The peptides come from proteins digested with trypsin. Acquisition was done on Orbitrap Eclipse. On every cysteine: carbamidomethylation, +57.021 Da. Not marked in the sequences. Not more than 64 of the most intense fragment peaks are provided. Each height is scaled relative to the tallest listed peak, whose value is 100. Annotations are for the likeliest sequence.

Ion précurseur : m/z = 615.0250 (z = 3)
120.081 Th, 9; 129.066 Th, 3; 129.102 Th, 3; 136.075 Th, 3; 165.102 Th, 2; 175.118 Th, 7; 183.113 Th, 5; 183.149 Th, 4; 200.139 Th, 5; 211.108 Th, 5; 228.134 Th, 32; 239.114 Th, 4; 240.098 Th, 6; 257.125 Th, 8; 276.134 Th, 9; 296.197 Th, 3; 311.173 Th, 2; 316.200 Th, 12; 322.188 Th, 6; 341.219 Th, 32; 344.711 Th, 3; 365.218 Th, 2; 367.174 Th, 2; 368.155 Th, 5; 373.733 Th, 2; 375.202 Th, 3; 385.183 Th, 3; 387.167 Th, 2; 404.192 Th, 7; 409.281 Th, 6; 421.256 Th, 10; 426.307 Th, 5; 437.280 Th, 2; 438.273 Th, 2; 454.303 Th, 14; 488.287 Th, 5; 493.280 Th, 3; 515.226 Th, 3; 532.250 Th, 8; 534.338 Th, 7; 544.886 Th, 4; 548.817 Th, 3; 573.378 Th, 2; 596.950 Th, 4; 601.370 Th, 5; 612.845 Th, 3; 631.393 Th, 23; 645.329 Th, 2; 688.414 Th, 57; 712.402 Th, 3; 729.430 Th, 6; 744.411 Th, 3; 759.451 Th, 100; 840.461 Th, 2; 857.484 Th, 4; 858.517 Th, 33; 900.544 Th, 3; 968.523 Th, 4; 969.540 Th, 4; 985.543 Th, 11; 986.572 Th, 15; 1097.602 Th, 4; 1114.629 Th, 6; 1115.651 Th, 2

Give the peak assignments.
y1 (175.118); y2 (322.188); y3 (421.256); y4 (534.338); y5 (631.393); y5^2+ (316.200); y6 (688.414); y6^2+ (344.711); y7 (759.451); y8 (858.517); y9 (986.572); y10 (1114.629); b2 (228.134); b3 (341.219); b4 (454.303); b5 (601.370); b6 (729.430); b7 (857.484); b8 (985.543); y10-NH3 (1097.602); b2-NH3 (211.108); b4-NH3 (437.280); b6-NH3 (712.402); b7-NH3 (840.461); b8-NH3 (968.523); a2 (200.139); a4 (426.307); a5 (573.378); internal-AG (129.066); internal-QQ (257.125); internal-FQ (276.134); internal-QQQ (385.183); internal-FQQ (404.192); internal-NLIF (488.287); internal-FQQQ (532.250); immonium F (120.081)

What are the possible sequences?
LNLIFQQQVAGPIVFR (99%)

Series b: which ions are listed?
b2, b3, b4, b5, b6, b7 and b8.

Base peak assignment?
The ion observed at m/z 759.451 is y7. It represents the last 7 residues (AGPIVFR), charge 1+.

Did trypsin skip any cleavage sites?
No.